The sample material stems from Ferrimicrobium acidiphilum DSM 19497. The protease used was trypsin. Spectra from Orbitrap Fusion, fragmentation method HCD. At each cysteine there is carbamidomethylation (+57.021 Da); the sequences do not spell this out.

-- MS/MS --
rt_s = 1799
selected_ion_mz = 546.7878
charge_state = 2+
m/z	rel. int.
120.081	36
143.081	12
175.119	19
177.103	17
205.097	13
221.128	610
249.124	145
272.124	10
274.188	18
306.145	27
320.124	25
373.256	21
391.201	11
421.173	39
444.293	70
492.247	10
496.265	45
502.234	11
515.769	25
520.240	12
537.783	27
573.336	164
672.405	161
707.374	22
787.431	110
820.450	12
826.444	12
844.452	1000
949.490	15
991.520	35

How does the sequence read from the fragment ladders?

The uncharged mass of the precursor at m/z 546.7878 (2+) is 1091.561 Da.

For the y series, read from the C-terminus and start from water plus a proton (19.018):
y1 175.119: +156.101 = R
y2 274.188: +99.069 = V
y3 373.256: +99.068 = V
y4 444.293: +71.037 = A
y5 573.336: +129.043 = E
y6 672.405: +99.069 = V
y7 787.431: +115.026 = D
y8 844.452: +57.021 = G
y9 991.520: +147.068 = F
Going from the last y ion to the whole peptide (MH+): 101.05 = T

b series read N-terminus first; origin at a proton (1.007):
b2 249.124: +248.117 = a gap, perhaps F + T
b3 306.145: +57.021 = G
b4 421.173: +115.028 = D
b5 520.240: +99.067 = V

The spectrum matches TFGDVEAVVR, whose calculated mass is 1091.561 Da.

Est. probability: 99%
Peak assignments:
y1: 175.119
y2: 274.188
y3: 373.256
y4: 444.293
y5: 573.336
y6: 672.405
y7: 787.431
y8: 844.452
y9: 991.520
y9++: 496.265
b2: 249.124
b3: 306.145
b4: 421.173
b5: 520.240
y8-H2O: 826.444
b5-H2O: 502.234
a2: 221.128
a5: 492.247
precursor-H2O++: 537.783
int(FG-CO): 177.103
int(FG): 205.097
int(GDV): 272.124
int(FGD): 320.124
immonium F: 120.081